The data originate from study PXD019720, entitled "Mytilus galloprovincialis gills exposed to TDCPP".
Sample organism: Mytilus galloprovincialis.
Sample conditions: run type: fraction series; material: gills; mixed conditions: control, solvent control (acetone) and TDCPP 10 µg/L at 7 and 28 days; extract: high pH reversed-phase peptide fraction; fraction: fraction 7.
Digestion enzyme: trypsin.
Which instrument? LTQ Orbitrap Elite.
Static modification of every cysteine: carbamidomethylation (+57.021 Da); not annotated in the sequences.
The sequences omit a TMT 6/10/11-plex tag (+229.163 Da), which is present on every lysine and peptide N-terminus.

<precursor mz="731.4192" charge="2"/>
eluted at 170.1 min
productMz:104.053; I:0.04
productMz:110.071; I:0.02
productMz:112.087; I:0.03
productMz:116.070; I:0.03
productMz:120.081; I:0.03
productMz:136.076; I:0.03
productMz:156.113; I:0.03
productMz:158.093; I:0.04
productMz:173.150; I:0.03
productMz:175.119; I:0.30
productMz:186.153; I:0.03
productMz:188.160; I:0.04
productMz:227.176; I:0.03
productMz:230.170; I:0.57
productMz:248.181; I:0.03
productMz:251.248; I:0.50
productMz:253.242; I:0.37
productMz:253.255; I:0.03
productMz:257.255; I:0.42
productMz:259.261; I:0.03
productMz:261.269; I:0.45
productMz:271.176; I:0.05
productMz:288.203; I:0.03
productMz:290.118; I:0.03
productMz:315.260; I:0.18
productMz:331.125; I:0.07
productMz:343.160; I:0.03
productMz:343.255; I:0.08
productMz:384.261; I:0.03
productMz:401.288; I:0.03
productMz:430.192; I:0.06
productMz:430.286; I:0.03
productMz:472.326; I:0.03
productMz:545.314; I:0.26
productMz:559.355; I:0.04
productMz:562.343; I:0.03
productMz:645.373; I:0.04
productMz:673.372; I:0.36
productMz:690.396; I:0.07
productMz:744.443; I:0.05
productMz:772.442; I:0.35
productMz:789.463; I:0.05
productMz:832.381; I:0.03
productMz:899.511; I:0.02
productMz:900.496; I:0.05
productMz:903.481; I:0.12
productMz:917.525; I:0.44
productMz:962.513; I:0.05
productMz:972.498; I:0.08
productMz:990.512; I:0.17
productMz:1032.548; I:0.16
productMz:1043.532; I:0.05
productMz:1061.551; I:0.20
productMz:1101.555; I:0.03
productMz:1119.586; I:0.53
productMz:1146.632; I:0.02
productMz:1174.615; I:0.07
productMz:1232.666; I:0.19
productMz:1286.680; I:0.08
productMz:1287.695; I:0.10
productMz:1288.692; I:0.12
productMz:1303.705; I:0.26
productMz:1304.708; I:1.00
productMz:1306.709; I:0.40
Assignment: ISDQVMSALLR
ID confidence: 0.99
PTMs: only the fixed ones
Error: +1.0 ppm
Share of listed intensity explained: 52%
Cleavages seen: 10 of 10
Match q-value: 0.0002
Protein's organism: Mytilus galloprovincialis
Observed mass: 1460.824 Da
Peak assignments: 175.119 y1, 288.203 y2, 401.288 y3, 472.326 y4, 559.355 y5, 690.396 y6, 789.463 y7, 917.525 y8, 1032.548 y9, 1119.586 y10, 343.255 b1, 430.286 b2, 545.314 b3, 673.372 b4, 772.442 b5, 903.481 b6, 990.512 b7, 1061.551 b8, 158.093 y1-17, 271.176 y2-17, 384.261 y3-17, 899.511 y8-18, 900.496 y8-17, 972.498 b7-18, 1043.532 b8-18, 315.260 a1, 645.373 a4, 744.443 a5, 962.513 a7, 227.176 internal-LL, 290.118 internal-MSA, 331.125 internal-SDQ, 343.160 internal-DQV, 430.192 internal-SDQV, 104.053 immonium M, 112.087 immonium R-17, 230.170 whole tag